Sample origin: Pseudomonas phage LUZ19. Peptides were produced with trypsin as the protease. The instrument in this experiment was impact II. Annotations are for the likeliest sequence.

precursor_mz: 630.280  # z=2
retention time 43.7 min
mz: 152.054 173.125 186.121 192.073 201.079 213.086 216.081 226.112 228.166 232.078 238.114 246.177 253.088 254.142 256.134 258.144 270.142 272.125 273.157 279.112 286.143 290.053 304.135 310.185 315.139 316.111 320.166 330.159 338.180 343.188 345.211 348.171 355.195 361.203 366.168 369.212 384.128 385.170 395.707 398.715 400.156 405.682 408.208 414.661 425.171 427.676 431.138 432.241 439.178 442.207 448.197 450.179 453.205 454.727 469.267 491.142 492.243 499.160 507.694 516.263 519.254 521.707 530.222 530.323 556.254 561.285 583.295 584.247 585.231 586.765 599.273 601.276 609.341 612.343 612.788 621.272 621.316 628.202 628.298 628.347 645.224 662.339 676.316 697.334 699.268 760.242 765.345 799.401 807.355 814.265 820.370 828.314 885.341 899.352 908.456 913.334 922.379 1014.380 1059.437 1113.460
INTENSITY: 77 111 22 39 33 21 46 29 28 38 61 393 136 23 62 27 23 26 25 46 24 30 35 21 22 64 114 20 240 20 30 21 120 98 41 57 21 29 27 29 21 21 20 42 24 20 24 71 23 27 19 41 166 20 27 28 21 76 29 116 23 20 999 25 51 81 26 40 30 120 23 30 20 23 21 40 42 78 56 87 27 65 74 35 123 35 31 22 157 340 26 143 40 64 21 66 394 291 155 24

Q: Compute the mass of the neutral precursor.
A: Neutral mass = 2 × (m/z − 1.00728) = 1258.545 Da.

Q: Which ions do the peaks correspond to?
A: 530.222 = y9++, 922.379 = y8+, 246.177 = y2+, 1014.380 = b9+, 338.180 = b3+, 453.205 = b4+, 807.355 = y7+, 1059.437 = y9+, 828.314 = b7+, 699.268 = b6+, 586.765 = y10++, 320.166 = b3-H2O+, 173.125 = a2+, 361.203 = y3+, 561.285 = y5+, 499.160 = internal-HDMD, 676.316 = y6+, 432.241 = y4+, 899.352 = b8+, 316.111 = internal-DEA, 556.254 = a5+, 414.661 = b7++, 450.179 = b8++, 584.247 = b5+, 621.272 = parent-H2O++, 507.694 = b9++, 491.142 = internal-DMDE, 431.138 = internal-DEAD, 1113.460 = b10+, 310.185 = a3+, 384.128 = internal-HDM, 521.707 = y9-NH3++

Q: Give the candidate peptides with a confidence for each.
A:
1) SLHDMDEADVK [confident]

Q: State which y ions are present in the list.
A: y2, y3, y4, y5, y6, y7, y8, y9 and y10.

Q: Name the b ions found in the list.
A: b3, b4, b5, b6, b7, b8, b9 and b10.

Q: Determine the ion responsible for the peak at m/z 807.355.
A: m/z 807.355: y7+, the last 7 residues (MDEADVK), charge 1+.